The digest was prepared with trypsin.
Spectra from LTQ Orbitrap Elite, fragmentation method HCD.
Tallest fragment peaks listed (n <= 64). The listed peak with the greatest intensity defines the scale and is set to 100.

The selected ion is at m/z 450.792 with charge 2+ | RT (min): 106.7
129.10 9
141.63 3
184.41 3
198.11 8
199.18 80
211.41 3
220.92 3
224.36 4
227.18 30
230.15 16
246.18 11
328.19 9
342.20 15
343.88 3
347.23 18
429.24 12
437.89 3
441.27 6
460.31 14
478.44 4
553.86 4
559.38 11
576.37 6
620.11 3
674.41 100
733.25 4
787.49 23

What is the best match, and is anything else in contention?
LIDVITKV
Confidence: near certain

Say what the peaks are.
a2 (199.18) | b2 (227.18) | internal TK (230.15) | y2 (246.18) | internal IDV (328.19) | b3 (342.20) | y3 (347.23) | internal DVIT (429.24) | b4 (441.27) | y4 (460.31) | y5 (559.38) | y6 (674.41) | y7 (787.49)

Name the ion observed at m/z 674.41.
Identity of m/z 674.41: y6 - the last 6 residues (DVITKV), charge 1+.

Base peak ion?
m/z 674.41 is labelled y6, which refers to the last 6 residues (DVITKV), charge 1+.

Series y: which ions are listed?
y2, y3, y4, y5, y6 and y7.